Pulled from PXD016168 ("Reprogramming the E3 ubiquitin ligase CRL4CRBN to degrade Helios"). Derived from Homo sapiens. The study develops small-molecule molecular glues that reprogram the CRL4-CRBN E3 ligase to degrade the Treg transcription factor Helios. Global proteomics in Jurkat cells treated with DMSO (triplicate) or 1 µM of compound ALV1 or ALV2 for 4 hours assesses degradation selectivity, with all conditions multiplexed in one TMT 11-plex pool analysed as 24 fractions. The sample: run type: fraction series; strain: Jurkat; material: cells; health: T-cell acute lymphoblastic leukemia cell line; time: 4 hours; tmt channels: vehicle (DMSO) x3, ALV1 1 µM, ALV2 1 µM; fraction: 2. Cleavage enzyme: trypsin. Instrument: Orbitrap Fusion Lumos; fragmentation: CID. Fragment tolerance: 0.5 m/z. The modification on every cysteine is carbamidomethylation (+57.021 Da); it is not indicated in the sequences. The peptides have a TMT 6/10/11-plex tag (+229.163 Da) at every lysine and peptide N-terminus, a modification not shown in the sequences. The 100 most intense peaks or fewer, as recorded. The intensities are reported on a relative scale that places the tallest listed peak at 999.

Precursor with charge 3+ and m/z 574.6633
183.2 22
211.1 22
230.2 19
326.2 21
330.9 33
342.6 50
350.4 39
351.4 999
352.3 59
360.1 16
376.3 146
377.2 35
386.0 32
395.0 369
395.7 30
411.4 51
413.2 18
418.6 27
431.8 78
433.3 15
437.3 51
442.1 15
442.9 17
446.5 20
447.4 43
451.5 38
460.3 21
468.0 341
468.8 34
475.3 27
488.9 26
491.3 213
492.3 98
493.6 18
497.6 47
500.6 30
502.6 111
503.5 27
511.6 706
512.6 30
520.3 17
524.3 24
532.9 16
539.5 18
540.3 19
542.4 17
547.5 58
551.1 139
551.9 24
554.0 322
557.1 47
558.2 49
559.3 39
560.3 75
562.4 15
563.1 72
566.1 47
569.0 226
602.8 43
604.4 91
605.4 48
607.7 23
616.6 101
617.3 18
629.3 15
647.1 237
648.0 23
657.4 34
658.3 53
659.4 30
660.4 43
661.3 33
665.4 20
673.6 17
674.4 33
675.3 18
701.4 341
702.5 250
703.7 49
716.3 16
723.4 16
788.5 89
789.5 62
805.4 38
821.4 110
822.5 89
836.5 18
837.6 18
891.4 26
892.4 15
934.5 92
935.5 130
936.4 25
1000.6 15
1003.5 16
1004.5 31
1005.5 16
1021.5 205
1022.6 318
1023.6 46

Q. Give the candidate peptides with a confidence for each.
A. VEAEYLSPLDK
Assignment confidence: very high, 99%

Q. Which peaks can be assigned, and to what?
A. 351.4 y4++, 376.3 y1, 377.2 y1 M+1, 395.0 y5++, 451.5 y6++, 468.0 b6++, 491.3 y2, 511.6 b7++, 569.0 p-H2O+++, 604.4 y3, 605.4 y3 M+1, 616.6 b9++, 658.3 b4, 659.4 b4 M+1, 701.4 y4, 788.5 y5, 821.4 b5, 934.5 b6, 1021.5 b7